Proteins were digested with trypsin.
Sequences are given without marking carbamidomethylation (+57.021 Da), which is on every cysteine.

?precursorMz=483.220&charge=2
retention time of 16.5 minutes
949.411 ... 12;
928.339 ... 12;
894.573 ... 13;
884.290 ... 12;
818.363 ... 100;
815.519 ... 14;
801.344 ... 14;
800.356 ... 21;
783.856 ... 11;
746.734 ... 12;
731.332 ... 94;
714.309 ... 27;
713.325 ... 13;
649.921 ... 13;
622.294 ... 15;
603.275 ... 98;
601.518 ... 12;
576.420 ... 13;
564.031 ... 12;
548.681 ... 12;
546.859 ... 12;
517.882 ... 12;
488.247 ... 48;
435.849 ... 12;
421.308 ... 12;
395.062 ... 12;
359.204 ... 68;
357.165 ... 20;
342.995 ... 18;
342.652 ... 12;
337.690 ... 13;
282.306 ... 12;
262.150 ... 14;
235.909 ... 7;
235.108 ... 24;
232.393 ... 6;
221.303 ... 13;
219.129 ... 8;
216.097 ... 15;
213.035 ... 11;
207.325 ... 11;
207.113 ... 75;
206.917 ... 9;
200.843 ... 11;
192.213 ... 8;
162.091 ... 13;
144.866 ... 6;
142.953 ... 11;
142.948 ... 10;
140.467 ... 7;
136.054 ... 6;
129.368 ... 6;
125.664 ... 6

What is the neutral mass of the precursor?
964.425 Da, which is the difference m/z − 1.00728 multiplied by 2.

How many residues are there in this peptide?
8 residues long.

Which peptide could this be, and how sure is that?
  FSQDEPSR (99%)

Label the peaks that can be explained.
818.363 -> y7+, 603.275 -> y5+, 731.332 -> y6+, 207.113 -> a2+, 359.204 -> y3+, 488.247 -> y4+, 714.309 -> y6-NH3+, 235.108 -> b2+, 800.356 -> y7-H2O+, 357.165 -> y6-H2O++, 216.097 -> internal SQ, 262.150 -> y2+, 801.344 -> y7-NH3+, 713.325 -> y6-H2O+

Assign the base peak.
The peak at m/z 818.363 is y7+: the last 7 residues (SQDEPSR), charge 1+.